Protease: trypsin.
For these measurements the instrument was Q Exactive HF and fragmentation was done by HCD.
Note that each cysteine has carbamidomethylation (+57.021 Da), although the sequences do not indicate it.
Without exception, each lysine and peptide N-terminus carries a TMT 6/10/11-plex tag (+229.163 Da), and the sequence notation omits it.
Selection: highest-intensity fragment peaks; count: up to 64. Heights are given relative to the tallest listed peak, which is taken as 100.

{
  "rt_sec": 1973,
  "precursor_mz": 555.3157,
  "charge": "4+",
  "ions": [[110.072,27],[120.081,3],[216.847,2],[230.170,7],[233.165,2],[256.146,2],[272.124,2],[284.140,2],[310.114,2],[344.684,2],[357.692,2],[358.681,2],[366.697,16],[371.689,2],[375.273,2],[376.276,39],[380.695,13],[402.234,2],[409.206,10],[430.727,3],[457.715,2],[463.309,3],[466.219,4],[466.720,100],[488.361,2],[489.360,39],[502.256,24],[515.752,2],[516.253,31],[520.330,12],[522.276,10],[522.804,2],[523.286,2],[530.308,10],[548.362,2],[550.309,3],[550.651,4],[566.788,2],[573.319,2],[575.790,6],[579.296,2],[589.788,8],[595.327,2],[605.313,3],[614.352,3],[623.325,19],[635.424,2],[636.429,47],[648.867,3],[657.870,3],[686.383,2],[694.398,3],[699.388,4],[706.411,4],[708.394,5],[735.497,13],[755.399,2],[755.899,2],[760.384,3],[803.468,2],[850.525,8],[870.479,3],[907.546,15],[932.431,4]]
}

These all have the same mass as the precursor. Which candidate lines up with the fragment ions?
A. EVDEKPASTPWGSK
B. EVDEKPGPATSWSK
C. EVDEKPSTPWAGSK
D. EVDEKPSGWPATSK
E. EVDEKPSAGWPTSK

The peptide is EVDEKPASTPWGSK (A). b and y ions matched: 10 for A, 4 for B, 5 for C, 4 for D and 6 for E.

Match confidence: secure
Peak labels:
mz,ion
230.170,tag ion
376.276,y(1)
402.234,y(5)^2+
463.309,y(2)
520.330,y(3)
523.286,y(8)-NH3^2+
530.308,b(5)^2+
614.352,b(7)^2+
648.867,b(8)-H2O^2+
657.870,b(8)^2+
699.388,b(9)-H2O^2+
706.411,y(4)
708.394,b(9)^2+
803.468,y(5)